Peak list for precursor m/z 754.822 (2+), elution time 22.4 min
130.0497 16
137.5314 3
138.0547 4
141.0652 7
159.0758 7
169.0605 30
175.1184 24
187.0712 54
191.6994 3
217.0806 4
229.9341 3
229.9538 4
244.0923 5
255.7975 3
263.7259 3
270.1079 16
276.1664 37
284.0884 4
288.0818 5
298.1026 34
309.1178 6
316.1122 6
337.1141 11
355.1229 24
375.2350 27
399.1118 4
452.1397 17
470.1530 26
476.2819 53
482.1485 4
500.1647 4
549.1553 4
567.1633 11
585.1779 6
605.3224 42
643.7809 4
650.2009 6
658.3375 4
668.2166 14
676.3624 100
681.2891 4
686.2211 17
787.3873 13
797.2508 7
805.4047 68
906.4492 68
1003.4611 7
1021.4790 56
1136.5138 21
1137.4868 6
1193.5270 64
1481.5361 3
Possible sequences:
1. EGEGDDTEAETVTR [99%]
Mods: none
Protein's organism: Toxoplasma gondii
Precursor neutral mass: 1507.629 Da
Annotation:
| m/z | ion |
|---|---|
| 175.1184 | y1 |
| 276.1664 | y2 |
| 375.2350 | y3 |
| 476.2819 | y4 |
| 605.3224 | y5 |
| 676.3624 | y6 |
| 805.4047 | y7 |
| 906.4492 | y8 |
| 1021.4790 | y9 |
| 1136.5138 | y10 |
| 1193.5270 | y11 |
| 187.0712 | b2 |
| 316.1122 | b3 |
| 787.3873 | y7-H2O |
| 1003.4611 | y9-H2O |
| 681.2891 | y13-H2O^2 |
| 169.0605 | b2-H2O |
| 298.1026 | b3-H2O |
| 355.1229 | b4-H2O |
| 470.1530 | b5-H2O |
| 585.1779 | b6-H2O |
| 686.2211 | b7-H2O |
| 159.0758 | a2 |
| 217.0806 | DT internal |
| 244.0923 | GEG internal |
| 288.0818 | GDD internal |

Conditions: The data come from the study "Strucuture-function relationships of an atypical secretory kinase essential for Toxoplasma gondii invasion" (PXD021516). Source organism: Toxoplasma gondii GT1. Protein digestion was performed with trypsin. Measured on Q Exactive Plus.